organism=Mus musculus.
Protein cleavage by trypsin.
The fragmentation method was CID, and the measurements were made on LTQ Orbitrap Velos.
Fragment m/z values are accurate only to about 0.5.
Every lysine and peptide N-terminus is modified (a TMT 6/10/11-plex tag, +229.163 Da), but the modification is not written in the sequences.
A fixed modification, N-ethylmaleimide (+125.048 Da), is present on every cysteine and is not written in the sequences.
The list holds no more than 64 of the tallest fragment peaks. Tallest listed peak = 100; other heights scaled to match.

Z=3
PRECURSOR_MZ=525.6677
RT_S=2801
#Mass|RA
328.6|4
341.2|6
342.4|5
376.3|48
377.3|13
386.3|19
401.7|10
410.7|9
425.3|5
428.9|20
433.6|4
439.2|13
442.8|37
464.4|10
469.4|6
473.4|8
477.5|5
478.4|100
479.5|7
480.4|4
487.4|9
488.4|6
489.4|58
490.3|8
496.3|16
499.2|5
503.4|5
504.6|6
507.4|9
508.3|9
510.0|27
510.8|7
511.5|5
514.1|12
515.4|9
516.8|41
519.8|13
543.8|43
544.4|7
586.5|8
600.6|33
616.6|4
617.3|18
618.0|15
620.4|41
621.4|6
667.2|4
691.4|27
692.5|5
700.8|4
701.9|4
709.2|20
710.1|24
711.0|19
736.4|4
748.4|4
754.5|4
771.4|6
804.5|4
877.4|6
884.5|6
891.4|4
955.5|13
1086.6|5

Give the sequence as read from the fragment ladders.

The neutral mass is 1573.981 Da for the 3+ precursor at m/z 525.6677.

With water plus a proton (19.018) as the starting point, the y ladder from the C-terminus reads:
y1 376.3: +357.3 = K(+229.16)
y2 489.4: +113.1 = L/I
y3 620.4: +131.0 = M
y4 691.4: +71.0 = A
y5 804.5: +113.1 = L/I
From: last y ion; to: whole peptide (MH+); difference: 770.5 = residues not identified by this step

From a start of one proton (1.007), the b ions read from the N-terminal end:
b1 386.3: +385.3 = R with the terminal +229.16
b ion 771.4: +385.1 = residues not identified by this step
b ion 884.5: +113.1 = L/I
b ion 955.5: +71.0 = A
b ion 1086.6: +131.1 = M
Subtract the last b ion from the whole peptide (MH+, less water): 470.4 = tentatively K(+229.16) + L/I, order unknown

That gives R<gap 385.1>LAMLK; these steps do not settle the rest. Mass does not tell L from I, so L stands for either.

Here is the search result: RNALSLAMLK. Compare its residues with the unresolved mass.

- NALS: calculated 385.196, observed 385.1
Calculated mass 1573.974 Da; observed 1573.981 Da.

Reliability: near certain
Peak identities:
m/z 478.4: b_7(2+)
m/z 489.4: y_2
m/z 376.3: y_1
m/z 543.8: b_8(2+)
m/z 620.4: y_3
m/z 442.8: b_6(2+)
m/z 600.6: b_9(2+)
m/z 691.4: y_4
m/z 386.3: b_1
m/z 519.8: precursor-H2O(3+)
m/z 377.3: y_1+i
m/z 955.5: b_7
m/z 586.5: y_9-H2O(2+)
m/z 490.3: y_2+i
m/z 771.4: b_5
m/z 621.4: y_3+i
m/z 884.5: b_6
m/z 692.5: y_4+i
m/z 1086.6: b_8
m/z 754.5: b_5-NH3
m/z 804.5: y_5